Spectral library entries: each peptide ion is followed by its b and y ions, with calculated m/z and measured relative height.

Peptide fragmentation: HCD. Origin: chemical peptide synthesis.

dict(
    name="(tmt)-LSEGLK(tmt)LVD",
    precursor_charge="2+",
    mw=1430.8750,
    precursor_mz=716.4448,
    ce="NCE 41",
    masses=np.array([1089.635, 1002.603, 873.561, 816.539, 729.434, 703.455, 649.926, 616.350, 600.392, 559.329, 543.850, 430.286, 346.197, 343.254]),
    heights=np.array([320, 80, 290, 80, 320, 220, 629, 250, 999, 320, 979, 260, 40, 649]),
    assignment=["y8", "y7", "y6", "y5", "b5", "y4", "b8^2", "b4", "b7^2", "b3", "b6^2", "b2", "y3", "b1"]
)

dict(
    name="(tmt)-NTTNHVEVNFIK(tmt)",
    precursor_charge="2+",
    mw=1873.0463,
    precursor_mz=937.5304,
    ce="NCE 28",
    masses=np.array([1498.785, 1214.709, 1124.590, 1077.651, 1025.521, 978.582, 896.479, 849.540, 797.410, 750.471, 660.351, 636.428, 619.820, 546.308, 489.360, 445.261, 376.276, 344.213]),
    heights=np.array([220, 240, 220, 280, 280, 559, 500, 290, 500, 390, 360, 270, 140, 270, 210, 190, 999, 310]),
    assignment=["b11", "y8", "b8", "y7", "b7", "y6", "b6", "y5", "b5", "y4", "b4", "y3", "b9^2", "b3", "y2", "b2", "y1", "b1"]
)

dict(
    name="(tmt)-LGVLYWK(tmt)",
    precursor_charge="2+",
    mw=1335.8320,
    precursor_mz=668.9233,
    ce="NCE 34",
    masses=np.array([994.592, 961.571, 937.571, 838.502, 775.492, 725.418, 612.428, 562.355, 499.344, 400.276, 376.276, 343.254]),
    heights=np.array([200, 60, 40, 350, 320, 519, 719, 669, 959, 509, 789, 999]),
    assignment=["y6", "b6", "y5", "y4", "b5", "y3", "b4", "y2", "b3", "b2", "y1", "b1"]
)

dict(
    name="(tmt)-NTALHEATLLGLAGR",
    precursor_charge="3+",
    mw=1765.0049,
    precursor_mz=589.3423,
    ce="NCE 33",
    masses=np.array([1000.579, 871.536, 800.499, 766.441, 699.451, 675.883, 647.372, 629.382, 590.830, 586.367, 569.322, 534.288, 516.298, 483.764, 473.283, 448.245, 445.261, 383.724, 303.178, 232.140, 175.119]),
    heights=np.array([241, 362, 310, 52, 224, 52, 69, 861, 103, 482, 207, 431, 310, 620, 586, 999, 52, 758, 69, 17, 293]),
    assignment=["y10", "y9", "y8", "b5", "y7", "b11^2", "b10^2", "b4", "b9^2", "y6", "y11^2", "b8^2", "b3", "b7^2", "y5", "b6^2", "b2", "b5^2", "y3", "y2", "y1"]
)

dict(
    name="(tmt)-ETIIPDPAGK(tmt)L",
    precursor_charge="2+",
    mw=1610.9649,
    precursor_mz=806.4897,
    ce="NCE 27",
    masses=np.array([1253.767, 1152.719, 1039.635, 926.551, 898.508, 829.498, 783.481, 740.942, 714.471, 686.429, 573.345, 546.381, 489.360, 460.260, 359.213]),
    heights=np.array([50, 20, 90, 529, 679, 20, 10, 140, 999, 669, 240, 30, 10, 70, 90]),
    assignment=["y10", "y9", "y8", "y7", "b6", "y6", "b5", "b10^2", "y5", "b4", "b3", "y3", "y2", "b2", "b1"]
)

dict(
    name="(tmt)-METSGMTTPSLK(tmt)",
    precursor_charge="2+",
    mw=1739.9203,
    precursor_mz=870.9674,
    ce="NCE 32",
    masses=np.array([1380.724, 1365.659, 1252.575, 1251.682, 1150.634, 1068.490, 1063.602, 1006.580, 967.443, 875.540, 866.395, 774.492, 735.354, 678.333, 673.445, 626.344, 591.301, 576.392, 490.253, 489.360, 376.276, 361.211]),
    heights=np.array([150, 130, 140, 220, 180, 420, 200, 60, 280, 240, 270, 250, 180, 150, 999, 50, 210, 30, 370, 150, 659, 260]),
    assignment=["y11", "b11", "b10", "y10", "y9", "b8", "y8", "y7", "b7", "y6", "b6", "y5", "b5", "b4", "y4", "y10^2", "b3", "y3", "b2", "y2", "y1", "b1"]
)

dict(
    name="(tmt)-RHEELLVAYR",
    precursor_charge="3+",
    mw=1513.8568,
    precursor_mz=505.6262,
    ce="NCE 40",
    masses=np.array([1177.689, 1129.600, 1106.652, 1007.584, 992.541, 894.500, 863.499, 781.415, 734.456, 652.373, 621.372, 589.348, 565.304, 553.830, 523.330, 508.288, 504.295, 447.753, 409.219, 391.211, 386.271, 338.182, 326.690, 262.169, 193.639, 175.119]),
    heights=np.array([20, 140, 40, 160, 200, 150, 280, 170, 410, 40, 629, 160, 50, 450, 40, 749, 999, 809, 470, 889, 180, 100, 230, 90, 100, 929]),
    assignment=["b8", "y9", "b7", "b6", "y8", "b5", "y7", "b4", "y6", "b3", "y5", "b8^2", "y9^2", "b7^2", "b2", "y4", "b6^2", "b5^2", "y3", "b4^2", "b1", "y2", "b3^2", "b2^2", "b1^2", "y1"]
)

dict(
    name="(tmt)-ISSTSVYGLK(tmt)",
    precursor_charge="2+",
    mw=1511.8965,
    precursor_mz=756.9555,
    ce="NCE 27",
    masses=np.array([1170.657, 1137.635, 1083.625, 1024.551, 996.593, 967.530, 895.545, 808.513, 804.466, 709.445, 705.398, 618.366, 546.381, 517.318, 489.360, 430.286, 376.276, 343.254]),
    heights=np.array([549, 190, 140, 170, 130, 260, 220, 210, 480, 729, 290, 230, 609, 230, 150, 320, 729, 999]),
    assignment=["y9", "b9", "y8", "b8", "y7", "b7", "y6", "y5", "b6", "y4", "b5", "b4", "y3", "b3", "y2", "b2", "y1", "b1"]
)

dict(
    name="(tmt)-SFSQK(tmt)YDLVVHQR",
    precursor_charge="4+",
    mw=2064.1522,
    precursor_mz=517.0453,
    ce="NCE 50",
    masses=np.array([866.484, 751.457, 679.361, 657.858, 638.373, 600.345, 551.303, 539.305, 518.813, 464.271, 440.236, 317.202, 303.178, 270.156, 220.622, 175.119]),
    heights=np.array([50, 80, 190, 629, 180, 80, 320, 480, 400, 559, 519, 639, 390, 20, 240, 999]),
    assignment=["y7", "y6", "b4", "b7^2", "y5", "b6^2", "b3", "y4", "b5^2", "b2", "y3", "b1", "y2", "y4^2", "y3^2", "y1"]
)

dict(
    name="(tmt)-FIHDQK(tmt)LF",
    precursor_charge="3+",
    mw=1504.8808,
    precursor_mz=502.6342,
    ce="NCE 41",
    masses=np.array([1016.573, 879.514, 870.467, 764.487, 742.409, 636.428, 627.382, 490.323, 435.737, 377.239, 371.708, 314.194, 166.086]),
    heights=np.array([10, 70, 30, 60, 210, 100, 80, 999, 120, 659, 330, 190, 30]),
    assignment=["y6", "y5", "b5", "y4", "b4", "y3", "b3", "b2", "b5^2", "b1", "b4^2", "b3^2", "y1"]
)

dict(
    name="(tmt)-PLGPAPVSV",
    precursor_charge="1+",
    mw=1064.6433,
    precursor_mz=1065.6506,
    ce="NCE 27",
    masses=np.array([948.572, 861.540, 762.471, 665.418, 626.351, 594.381, 569.329, 497.328, 440.307, 401.239, 327.223]),
    heights=np.array([200, 410, 30, 999, 100, 40, 90, 460, 659, 120, 20]),
    assignment=["b8", "b7", "b6", "b5", "y7", "b4", "y6", "b3", "b2", "y4", "b1"]
)

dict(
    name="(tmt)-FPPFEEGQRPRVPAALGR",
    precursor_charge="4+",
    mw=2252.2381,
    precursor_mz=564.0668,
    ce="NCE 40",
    masses=np.array([976.498, 939.011, 936.574, 890.484, 847.455, 841.958, 768.424, 718.413, 703.902, 693.716, 683.420, 674.709, 659.343, 639.381, 637.014, 626.343, 613.335, 593.992, 584.352, 561.641, 546.841, 524.282, 512.618, 487.299, 474.291, 469.604, 468.791, 426.590, 416.262, 377.239, 345.224, 292.679, 232.140, 175.119]),
    heights=np.array([20, 40, 10, 110, 80, 40, 50, 130, 50, 20, 80, 10, 20, 60, 30, 360, 30, 200, 300, 20, 20, 80, 10, 110, 90, 160, 140, 160, 90, 999, 40, 50, 40, 210]),
    assignment=["b6", "y17^2", "y9", "y16^2", "b5", "y15^2", "y14^2", "b4", "y13^2", "b17^3", "y7", "b16^3", "b9^2", "y12^2", "b15^3", "y17^3", "b14^3", "y16^3", "y6", "y15^3", "y10^2", "b11^3", "y14^3", "y5", "b2", "y13^3", "y9^2", "y12^3", "y4", "b1", "y3", "y6^2", "y2", "y1"]
)